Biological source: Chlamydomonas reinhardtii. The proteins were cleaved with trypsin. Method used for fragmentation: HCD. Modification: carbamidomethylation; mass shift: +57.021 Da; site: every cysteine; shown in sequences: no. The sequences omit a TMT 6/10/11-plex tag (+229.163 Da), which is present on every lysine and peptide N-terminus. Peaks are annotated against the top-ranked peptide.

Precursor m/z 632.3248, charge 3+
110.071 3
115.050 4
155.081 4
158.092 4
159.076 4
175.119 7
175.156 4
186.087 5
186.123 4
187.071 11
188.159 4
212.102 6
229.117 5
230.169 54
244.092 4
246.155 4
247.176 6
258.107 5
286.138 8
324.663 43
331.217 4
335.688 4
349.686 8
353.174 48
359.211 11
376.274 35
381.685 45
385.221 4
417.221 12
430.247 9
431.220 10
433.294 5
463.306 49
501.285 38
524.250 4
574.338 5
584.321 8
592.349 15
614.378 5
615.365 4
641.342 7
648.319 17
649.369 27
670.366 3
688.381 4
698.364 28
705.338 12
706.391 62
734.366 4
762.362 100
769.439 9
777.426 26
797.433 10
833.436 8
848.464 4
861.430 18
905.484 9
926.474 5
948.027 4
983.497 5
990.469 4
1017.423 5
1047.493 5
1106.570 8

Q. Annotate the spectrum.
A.
mz,ion
376.274,y1 +K
463.306,y2 +S
592.349,y3 +E
649.369,y4 +G
706.391,y5 +G
777.426,y6 +A
848.464,y7 +A
905.484,y8 +G
359.211,b1 +E
430.247,b2 +A
501.285,b3 +A
648.319,b4 +M[Oxidation]
705.338,b5 +G
762.362,b6 +G
861.430,b7 +V
990.469,b8 +E
1047.493,b9 +G
574.338,y3-18
688.381,y5-18
584.321,b4-64
641.342,b5-64
698.364,b6-64
797.433,b7-64
926.474,b8-64
983.497,b9-64
331.217,a1
734.366,a6
833.436,a7
115.050,internal-GG
159.076,internal-EG-28
186.087,internal-AGG
187.071,internal-EG
229.117,internal-VE
244.092,internal-GGE
258.107,internal-EGA
286.138,internal-GVE
230.169,tag ion

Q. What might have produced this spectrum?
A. EAAM[Oxidation]GGVEGAAGGESK
Confidence in the match: high

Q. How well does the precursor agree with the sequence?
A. Taking 632.3242 as the calculated m/z, the error equals +0.9 ppm.

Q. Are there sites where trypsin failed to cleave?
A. Zero.